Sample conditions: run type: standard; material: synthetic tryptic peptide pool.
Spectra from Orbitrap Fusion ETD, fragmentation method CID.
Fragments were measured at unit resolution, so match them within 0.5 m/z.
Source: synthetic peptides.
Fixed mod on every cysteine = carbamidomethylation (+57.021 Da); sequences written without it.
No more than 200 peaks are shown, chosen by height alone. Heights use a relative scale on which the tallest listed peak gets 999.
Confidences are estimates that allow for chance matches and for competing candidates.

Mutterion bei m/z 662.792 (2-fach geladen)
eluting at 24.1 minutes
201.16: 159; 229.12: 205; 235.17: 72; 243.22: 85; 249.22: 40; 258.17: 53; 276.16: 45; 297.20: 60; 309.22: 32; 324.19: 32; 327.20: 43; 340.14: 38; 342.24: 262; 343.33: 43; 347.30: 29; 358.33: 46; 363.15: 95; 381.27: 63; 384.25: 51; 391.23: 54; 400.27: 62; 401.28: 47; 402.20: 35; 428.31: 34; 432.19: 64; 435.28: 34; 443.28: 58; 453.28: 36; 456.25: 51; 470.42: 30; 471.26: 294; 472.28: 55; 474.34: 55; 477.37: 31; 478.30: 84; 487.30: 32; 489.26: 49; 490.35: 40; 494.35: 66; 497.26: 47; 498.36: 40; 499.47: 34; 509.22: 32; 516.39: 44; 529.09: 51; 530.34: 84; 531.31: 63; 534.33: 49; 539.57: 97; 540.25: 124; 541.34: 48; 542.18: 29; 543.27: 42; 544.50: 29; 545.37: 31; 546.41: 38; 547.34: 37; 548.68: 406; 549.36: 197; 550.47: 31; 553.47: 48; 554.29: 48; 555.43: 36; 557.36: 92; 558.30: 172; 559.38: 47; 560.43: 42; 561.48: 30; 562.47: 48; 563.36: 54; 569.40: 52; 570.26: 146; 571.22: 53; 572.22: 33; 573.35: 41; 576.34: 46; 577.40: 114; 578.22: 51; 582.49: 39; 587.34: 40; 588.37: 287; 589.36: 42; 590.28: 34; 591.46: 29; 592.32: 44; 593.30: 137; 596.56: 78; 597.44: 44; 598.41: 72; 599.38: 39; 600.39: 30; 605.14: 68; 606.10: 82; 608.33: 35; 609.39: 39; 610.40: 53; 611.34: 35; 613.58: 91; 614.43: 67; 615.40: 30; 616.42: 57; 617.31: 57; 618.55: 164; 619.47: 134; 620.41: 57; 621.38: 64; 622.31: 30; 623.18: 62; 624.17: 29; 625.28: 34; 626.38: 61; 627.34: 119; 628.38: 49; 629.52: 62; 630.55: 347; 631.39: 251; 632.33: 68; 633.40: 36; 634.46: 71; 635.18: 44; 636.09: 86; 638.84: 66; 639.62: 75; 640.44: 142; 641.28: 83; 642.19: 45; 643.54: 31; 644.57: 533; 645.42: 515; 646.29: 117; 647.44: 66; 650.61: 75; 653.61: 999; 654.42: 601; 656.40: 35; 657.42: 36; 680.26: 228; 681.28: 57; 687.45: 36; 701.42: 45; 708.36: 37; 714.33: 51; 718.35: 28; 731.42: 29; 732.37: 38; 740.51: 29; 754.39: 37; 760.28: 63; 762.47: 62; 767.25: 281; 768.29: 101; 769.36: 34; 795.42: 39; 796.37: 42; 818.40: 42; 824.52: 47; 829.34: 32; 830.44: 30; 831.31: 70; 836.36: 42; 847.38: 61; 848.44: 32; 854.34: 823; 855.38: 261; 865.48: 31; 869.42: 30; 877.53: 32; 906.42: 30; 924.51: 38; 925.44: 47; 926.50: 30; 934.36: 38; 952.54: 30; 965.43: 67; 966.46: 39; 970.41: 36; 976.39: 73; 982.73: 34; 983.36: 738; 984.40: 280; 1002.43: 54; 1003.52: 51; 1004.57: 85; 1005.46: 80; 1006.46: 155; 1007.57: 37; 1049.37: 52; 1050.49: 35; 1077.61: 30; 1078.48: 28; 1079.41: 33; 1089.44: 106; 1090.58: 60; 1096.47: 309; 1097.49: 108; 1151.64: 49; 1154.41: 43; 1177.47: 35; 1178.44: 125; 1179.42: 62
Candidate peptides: {"DLLESSSDSDEK": "99%"}
Modified residues: none | Bonds covered: 10 of 11 | Order not fixed by the main ion series: D1-L2
Annotated peaks: 201.16 = a(2); 229.12 = b(2); 276.16 = y(2); 324.19 = b(3)-H2O; 342.24 = b(3); 391.23 = y(3); 443.28 = a(4); 453.28 = b(4)-H2O; 471.26 = b(4); 472.28 = b(4) iso1; 478.30 = y(4); 530.34 = a(5); 540.25 = b(5)-H2O; 541.34 = b(5)-H2O iso1; 548.68 = y(10)^2+; 558.30 = b(5); 559.38 = b(5) iso1; 593.30 = y(5); 627.34 = b(6)-H2O; 628.38 = b(6)-H2O iso1; 653.61 = precursor-H2O^2+; 680.26 = y(6); 681.28 = y(6) iso1; 714.33 = b(7)-H2O; 732.37 = b(7); 767.25 = y(7); 768.29 = y(7) iso1; 829.34 = b(8)-H2O; 836.36 = y(8)-H2O; 847.38 = b(8); 848.44 = b(8) iso1; 854.34 = y(8); 855.38 = y(8) iso1; 934.36 = b(9); 983.36 = y(9); 984.40 = y(9) iso1; 1096.47 = y(10); 1097.49 = y(10) iso1; 1178.44 = b(11); 1179.42 = b(11) iso1